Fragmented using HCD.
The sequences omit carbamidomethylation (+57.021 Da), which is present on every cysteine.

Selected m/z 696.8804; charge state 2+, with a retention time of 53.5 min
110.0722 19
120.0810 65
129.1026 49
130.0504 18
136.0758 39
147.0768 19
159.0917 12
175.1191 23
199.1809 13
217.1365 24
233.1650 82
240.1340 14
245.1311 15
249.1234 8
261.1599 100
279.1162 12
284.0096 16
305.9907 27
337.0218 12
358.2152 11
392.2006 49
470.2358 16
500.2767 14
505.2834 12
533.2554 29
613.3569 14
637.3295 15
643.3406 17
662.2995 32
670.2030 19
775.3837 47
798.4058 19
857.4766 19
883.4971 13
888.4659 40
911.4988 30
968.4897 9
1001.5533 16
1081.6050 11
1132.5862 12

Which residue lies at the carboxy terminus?
Glutamine (Q).

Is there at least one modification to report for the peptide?
Negative.

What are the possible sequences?
LFMLLLEKEEQ
Probability correct: 0.99

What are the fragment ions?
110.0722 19 n/a
120.0810 65 imm F
129.1026 49 n/a
130.0504 18 y1-NH3
136.0758 39 n/a
147.0768 19 y1
159.0917 12 n/a
175.1191 23 n/a
199.1809 13 n/a
217.1365 24 ML-CO internal
233.1650 82 a2
240.1340 14 n/a
245.1311 15 ML internal
249.1234 8 n/a
261.1599 100 b2
279.1162 12 FM internal
284.0096 16 n/a
305.9907 27 n/a
337.0218 12 n/a
358.2152 11 MLL internal
392.2006 49 b3
470.2358 16 n/a
500.2767 14 n/a
505.2834 12 b4
533.2554 29 y4
613.3569 14 n/a
637.3295 15 n/a
643.3406 17 n/a
662.2995 32 y5
670.2030 19 n/a
775.3837 47 y6
798.4058 19 n/a
857.4766 19 n/a
883.4971 13 n/a
888.4659 40 y7
911.4988 30 n/a
968.4897 9 n/a
1001.5533 16 y8
1081.6050 11 n/a
1132.5862 12 y9

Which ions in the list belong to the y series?
y1, y4, y5, y6, y7, y8 and y9.

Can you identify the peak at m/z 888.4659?
The peak at m/z 888.4659 belongs to y7, i.e. the last 7 residues (LLEKEEQ), charge 1+.

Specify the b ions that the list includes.
b2, b3 and b4.